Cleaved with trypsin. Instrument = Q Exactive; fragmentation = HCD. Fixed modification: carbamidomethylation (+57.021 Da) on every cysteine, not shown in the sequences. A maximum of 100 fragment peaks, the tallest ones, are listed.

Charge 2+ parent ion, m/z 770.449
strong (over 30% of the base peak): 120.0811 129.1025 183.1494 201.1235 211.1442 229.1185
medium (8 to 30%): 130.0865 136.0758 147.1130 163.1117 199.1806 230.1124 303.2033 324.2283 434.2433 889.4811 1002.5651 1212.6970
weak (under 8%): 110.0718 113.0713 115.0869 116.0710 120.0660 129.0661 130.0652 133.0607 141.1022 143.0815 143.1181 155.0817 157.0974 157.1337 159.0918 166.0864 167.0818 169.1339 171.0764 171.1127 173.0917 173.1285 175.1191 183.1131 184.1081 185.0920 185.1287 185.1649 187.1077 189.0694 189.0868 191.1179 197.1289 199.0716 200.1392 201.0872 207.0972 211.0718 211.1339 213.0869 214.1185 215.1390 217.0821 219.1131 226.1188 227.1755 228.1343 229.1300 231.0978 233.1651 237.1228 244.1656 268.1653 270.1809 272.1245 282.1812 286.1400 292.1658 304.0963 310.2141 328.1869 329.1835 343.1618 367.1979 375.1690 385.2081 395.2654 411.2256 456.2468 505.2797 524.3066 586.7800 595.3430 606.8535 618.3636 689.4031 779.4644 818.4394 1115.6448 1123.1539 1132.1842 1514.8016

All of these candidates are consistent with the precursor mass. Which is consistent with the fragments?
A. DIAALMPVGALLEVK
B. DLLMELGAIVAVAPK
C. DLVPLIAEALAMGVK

DLVPLIAEALAMGVK (C). Count the b and y ions that match: 2 for A, 3 for B and 14 for C.

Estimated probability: 0.99
Identified fragments: {"a2": 201.1235, "b2": 229.1185, "y1-H2O": 129.1025, "y9": 889.4811, "internal PLI": 324.2283, "y10": 1002.5651, "y4": 434.2433, "y1": 147.1130, "y1-NH3": 130.0865, "y12": 1212.6970, "y3": 303.2033, "internal AEA": 272.1245, "y8": 818.4394, "y5": 505.2797, "b3": 328.1869, "internal IAEA": 385.2081, "y12²⁺": 606.8535, "internal PLIA": 395.2654, "internal PLIAEA": 595.3430, "y7": 689.4031, "y6": 618.3636, "internal PLIAE": 524.3066, "y11": 1115.6448, "internal LVP": 310.2141}